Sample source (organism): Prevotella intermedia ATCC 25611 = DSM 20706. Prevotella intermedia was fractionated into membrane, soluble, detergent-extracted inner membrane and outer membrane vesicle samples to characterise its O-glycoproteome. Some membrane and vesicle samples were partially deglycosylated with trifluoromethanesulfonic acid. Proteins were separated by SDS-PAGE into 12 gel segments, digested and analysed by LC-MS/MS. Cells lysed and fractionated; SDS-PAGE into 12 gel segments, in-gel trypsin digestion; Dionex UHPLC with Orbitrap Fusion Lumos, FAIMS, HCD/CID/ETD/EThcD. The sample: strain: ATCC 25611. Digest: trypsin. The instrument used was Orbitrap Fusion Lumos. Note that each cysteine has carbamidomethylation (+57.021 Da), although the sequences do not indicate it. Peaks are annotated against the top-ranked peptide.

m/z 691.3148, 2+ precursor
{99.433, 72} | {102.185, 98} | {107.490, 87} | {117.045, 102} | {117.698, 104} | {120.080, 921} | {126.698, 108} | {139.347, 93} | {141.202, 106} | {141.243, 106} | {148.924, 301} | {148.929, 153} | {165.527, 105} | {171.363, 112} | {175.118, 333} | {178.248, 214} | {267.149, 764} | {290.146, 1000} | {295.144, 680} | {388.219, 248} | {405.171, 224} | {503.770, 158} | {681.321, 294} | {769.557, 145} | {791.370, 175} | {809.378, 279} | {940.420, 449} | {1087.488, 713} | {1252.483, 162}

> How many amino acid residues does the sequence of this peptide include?
The peptide has 10 residues.

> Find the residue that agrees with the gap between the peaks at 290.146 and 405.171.
It works out to 115.025, which fits asparagine (N) with deamidation (residue mass 115.027).

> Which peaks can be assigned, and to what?
y(1) at 175.118; y(2) at 290.146; y(3) at 405.171; y(5) at 681.321; y(6) at 809.378; y(7) at 940.420; y(8) at 1087.488; b(2) at 295.144; y(6)-H2O at 791.370; a(2) at 267.149; imm(F) at 120.080

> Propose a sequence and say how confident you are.
FFFMQYLN[Deamidated]DR
Confidence in the match: secure

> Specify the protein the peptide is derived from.
Por secretion system protein (CTM58_08000, A0A2M8TVR2), residues 233 to 242 (shared; other genes: 13).

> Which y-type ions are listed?
y1, y2, y3, y5, y6, y7 and y8.

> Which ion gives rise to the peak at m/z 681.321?
m/z 681.321 is assigned as y(5), that is, the last 5 residues (YLNDR), charge 1+.